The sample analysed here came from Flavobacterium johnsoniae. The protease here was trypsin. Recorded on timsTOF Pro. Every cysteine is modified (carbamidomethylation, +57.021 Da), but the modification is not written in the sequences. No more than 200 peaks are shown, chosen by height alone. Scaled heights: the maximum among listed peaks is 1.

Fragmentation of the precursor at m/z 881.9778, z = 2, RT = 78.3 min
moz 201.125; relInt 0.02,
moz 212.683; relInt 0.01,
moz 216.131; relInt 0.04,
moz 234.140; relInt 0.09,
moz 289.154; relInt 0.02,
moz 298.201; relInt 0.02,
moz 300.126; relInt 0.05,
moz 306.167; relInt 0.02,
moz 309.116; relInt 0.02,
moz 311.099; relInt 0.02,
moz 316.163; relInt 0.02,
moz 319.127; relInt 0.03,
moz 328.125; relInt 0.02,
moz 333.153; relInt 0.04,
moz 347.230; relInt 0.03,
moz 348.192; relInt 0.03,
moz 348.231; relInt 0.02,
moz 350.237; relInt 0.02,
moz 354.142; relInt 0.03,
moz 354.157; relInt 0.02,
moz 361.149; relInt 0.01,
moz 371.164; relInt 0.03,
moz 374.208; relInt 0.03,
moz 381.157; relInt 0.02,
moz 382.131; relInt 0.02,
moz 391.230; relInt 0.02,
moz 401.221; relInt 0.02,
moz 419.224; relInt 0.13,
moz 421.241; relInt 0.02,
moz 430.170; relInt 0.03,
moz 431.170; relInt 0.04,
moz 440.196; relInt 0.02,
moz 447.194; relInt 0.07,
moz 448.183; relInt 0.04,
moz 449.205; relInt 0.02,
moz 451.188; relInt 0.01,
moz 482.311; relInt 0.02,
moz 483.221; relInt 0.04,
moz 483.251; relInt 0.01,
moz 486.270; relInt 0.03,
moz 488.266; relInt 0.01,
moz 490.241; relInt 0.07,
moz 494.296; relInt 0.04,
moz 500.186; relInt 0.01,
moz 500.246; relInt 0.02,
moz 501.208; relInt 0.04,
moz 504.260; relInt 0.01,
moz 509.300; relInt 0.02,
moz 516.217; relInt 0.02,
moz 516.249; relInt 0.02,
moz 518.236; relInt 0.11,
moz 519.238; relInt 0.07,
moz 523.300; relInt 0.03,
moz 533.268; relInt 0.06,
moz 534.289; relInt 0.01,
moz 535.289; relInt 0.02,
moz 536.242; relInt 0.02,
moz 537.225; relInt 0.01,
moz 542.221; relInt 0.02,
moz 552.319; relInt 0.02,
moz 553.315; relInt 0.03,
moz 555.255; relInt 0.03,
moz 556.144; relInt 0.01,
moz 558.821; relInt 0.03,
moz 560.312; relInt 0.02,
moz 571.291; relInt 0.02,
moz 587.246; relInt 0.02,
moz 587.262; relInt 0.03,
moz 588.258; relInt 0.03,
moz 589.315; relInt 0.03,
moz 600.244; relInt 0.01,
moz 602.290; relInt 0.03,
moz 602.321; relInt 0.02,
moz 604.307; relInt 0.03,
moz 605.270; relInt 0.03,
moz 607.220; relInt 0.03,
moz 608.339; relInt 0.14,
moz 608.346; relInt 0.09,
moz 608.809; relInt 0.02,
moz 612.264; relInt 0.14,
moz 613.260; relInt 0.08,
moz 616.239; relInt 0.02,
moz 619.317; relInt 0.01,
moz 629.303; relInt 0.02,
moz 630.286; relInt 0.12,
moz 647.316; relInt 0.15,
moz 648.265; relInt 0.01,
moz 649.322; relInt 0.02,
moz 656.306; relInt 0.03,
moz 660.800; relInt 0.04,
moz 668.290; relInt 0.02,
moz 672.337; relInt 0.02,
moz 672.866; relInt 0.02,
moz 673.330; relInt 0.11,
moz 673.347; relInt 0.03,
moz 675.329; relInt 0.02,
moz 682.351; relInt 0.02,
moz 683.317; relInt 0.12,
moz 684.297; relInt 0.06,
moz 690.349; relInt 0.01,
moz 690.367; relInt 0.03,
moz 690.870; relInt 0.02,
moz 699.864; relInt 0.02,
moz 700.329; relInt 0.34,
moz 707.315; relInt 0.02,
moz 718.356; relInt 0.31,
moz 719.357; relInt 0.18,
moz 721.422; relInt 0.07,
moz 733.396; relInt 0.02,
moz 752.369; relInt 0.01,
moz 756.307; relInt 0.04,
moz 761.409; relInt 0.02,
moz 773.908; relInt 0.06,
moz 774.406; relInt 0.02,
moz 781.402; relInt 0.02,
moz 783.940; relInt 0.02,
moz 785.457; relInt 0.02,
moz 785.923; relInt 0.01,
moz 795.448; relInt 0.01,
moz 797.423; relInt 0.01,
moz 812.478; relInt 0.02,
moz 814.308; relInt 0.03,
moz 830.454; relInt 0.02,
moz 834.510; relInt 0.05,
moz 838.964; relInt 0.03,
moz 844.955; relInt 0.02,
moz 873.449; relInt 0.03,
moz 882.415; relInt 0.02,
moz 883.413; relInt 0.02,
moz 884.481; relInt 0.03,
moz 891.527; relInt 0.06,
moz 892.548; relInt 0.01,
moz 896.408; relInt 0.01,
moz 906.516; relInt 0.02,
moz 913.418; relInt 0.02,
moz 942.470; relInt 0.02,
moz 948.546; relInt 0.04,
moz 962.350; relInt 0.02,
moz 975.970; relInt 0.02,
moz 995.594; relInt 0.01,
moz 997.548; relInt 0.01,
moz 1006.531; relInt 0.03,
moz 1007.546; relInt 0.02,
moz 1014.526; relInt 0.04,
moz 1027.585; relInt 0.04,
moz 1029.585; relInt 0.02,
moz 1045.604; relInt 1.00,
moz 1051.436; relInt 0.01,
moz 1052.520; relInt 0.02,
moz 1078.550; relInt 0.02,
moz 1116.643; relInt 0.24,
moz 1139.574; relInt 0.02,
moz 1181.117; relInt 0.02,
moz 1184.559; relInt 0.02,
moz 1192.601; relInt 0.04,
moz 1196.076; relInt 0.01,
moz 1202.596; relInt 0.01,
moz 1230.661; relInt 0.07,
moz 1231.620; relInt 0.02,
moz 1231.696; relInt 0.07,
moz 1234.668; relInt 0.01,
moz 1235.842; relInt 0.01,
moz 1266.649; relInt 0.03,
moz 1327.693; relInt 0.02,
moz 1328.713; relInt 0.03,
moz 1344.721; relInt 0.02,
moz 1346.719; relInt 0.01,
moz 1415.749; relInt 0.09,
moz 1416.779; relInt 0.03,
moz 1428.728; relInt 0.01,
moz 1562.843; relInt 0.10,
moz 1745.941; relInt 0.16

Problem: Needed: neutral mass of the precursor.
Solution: Result 1761.941 Da; calc: (m/z − 1.00728) × 2.

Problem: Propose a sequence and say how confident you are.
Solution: SIFANNAPGGIINFISK
Posterior probability: 99%

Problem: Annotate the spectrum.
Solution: 234.140 = y2 +SK, 347.230 = y3 +I, 494.296 = y4 +F, 608.339 = y5 +N, 721.422 = y6 +I, 834.510 = y7 +I, 891.527 = y8 +G, 948.546 = y9 +G, 1045.604 = y10 +P, 523.300 = y10²⁺, 1116.643 = y11 +A, 558.821 = y11²⁺, 1230.661 = y12 +N, 1344.721 = y13 +N, 672.866 = y13²⁺, 1415.749 = y14 +A, 1562.843 = y15 +F, 201.125 = b2 +SI, 348.192 = b3 +F, 419.224 = b4 +A, 533.268 = b5 +N, 647.316 = b6 +N, 718.356 = b7 +A, 216.131 = y2-H2O, 1027.585 = y10-H2O, 1327.693 = y13-NH3, 699.864 = y14-NH3²⁺, 401.221 = b4-H2O, 516.249 = b5-NH3, 629.303 = b6-H2O, 630.286 = b6-NH3, 700.329 = b7-H2O, 391.230 = a4, 619.317 = a6, 873.449 = precursor-NH3²⁺, 333.153 = FAN internal, 371.164 = ANNA internal, 447.194 = FANN internal, 348.231 = y3 13C, 719.357 = b7 13C

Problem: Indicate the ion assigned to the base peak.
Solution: At m/z 1045.604: y10, corresponding to the last 10 residues (PGGIINFISK), charge 1+.

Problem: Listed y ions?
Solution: y2, y3, y4, y5, y6, y7, y8, y9, y10, y11, y12, y13, y14 and y15.

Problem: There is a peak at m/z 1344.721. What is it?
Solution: At m/z 1344.721 the ion is y13, which denotes the last 13 residues (NNAPGGIINFISK), charge 1+.

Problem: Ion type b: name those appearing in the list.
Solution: b2, b3, b4, b5, b6 and b7.